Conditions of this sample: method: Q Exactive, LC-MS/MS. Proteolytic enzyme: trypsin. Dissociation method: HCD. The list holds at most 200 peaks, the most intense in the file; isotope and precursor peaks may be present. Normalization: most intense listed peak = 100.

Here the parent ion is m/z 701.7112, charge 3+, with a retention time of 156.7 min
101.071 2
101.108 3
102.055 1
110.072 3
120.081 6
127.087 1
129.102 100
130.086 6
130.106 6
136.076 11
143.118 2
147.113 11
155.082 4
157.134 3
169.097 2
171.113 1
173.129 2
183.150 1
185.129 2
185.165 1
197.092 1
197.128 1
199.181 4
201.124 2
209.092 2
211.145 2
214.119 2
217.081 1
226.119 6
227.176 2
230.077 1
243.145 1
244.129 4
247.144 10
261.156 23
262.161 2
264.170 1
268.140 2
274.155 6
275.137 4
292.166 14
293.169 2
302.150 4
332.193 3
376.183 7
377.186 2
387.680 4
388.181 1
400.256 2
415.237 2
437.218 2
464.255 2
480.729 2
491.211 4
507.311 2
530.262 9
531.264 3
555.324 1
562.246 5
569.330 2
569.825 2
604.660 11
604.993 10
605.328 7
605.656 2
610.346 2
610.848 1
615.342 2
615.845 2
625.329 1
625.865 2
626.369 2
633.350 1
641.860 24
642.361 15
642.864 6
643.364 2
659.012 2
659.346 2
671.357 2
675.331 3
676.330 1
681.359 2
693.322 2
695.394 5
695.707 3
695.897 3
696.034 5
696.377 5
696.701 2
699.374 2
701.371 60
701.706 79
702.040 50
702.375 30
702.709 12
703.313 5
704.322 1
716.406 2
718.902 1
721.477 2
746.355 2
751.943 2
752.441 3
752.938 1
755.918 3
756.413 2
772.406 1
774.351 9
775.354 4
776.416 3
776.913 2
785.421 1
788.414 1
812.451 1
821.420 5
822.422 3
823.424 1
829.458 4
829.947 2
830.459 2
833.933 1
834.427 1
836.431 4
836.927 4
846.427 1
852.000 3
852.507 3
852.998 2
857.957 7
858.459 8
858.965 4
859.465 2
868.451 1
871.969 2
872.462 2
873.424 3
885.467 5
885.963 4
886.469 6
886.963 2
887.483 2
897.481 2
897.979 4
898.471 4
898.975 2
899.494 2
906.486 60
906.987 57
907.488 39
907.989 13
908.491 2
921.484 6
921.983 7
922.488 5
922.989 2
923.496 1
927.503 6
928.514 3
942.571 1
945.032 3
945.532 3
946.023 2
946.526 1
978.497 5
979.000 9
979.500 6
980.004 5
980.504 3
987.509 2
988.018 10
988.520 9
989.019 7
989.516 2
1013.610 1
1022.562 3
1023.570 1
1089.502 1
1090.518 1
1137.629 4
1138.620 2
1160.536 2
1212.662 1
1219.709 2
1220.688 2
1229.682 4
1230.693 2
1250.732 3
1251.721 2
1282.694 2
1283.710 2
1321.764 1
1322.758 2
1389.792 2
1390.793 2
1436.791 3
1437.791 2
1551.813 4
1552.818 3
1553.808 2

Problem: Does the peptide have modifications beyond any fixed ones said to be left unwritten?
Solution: Negative.

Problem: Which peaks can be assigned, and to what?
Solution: 147.11 y1, 261.16 y2, 376.18 y3, 491.21 y4, 562.25 y5, 675.33 y6, 788.41 y7, 885.47 y8, 641.86 y12 2+, 699.37 y13 2+, 755.92 y14 2+, 857.96 y16 2+, 906.49 y17 2+, 604.66 y17 3+, 988.02 y18 2+, 659.01 y18 3+, 292.17 b2, 821.42 b7, 921.98 b17 2+, 129.10 y1-H2O, 130.09 y1-NH3, 243.15 y2-H2O, 244.13 y2-NH3, 633.35 y12-NH3 2+, 897.48 y17-H2O 2+, 897.98 y17-NH3 2+, 274.16 b2-H2O, 275.14 b2-NH3, 101.11 a1, 264.17 a2, 695.71 precursor-H2O 3+, 696.03 precursor-NH3 3+, 127.09 int(PG-CO), 155.08 int(PG), 157.13 int(LA-CO), 169.10 int(AP), 183.15 int(PL-CO), 185.13 int(LA), 199.18 int(LL-CO), 211.15 int(PL), 227.18 int(LL), 230.08 int(DN), 302.15 int(PGF), 415.24 int(PGFL), 530.26 int(PGFLD), 120.08 imm(F), 136.08 imm(Y), 130.11 y1-H2O isotope, 262.16 y2 isotope, 293.17 b2 isotope, 377.19 y3 isotope, 531.26 int(PGFLD) isotope, 604.99 y17 3+ isotope, 605.33 y17 3+ 2nd isotope, 642.36 y12 2+ isotope, 642.86 y12 2+ 2nd isotope, 643.36 y12 2+ 3rd isotope, 659.35 y18 3+ isotope, 676.33 y6 isotope, 822.42 b7 isotope, 823.42 b7 2nd isotope, 858.46 y16 2+ isotope, 858.97 y16 2+ 2nd isotope, 859.47 y16 2+ 3rd isotope, 906.99 y17 2+ isotope, 907.49 y17 2+ 2nd isotope, 907.99 y17 2+ 3rd isotope, 922.49 b17 2+ isotope, 922.99 b17 2+ 2nd isotope, 923.50 b17 2+ 3rd isotope, 988.52 y18 2+ isotope, 989.02 y18 2+ 2nd isotope, 989.52 y18 2+ 3rd isotope

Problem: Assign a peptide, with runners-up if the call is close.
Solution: KYPGFLDVRAAPLLADDNK
Probability correct: 0.99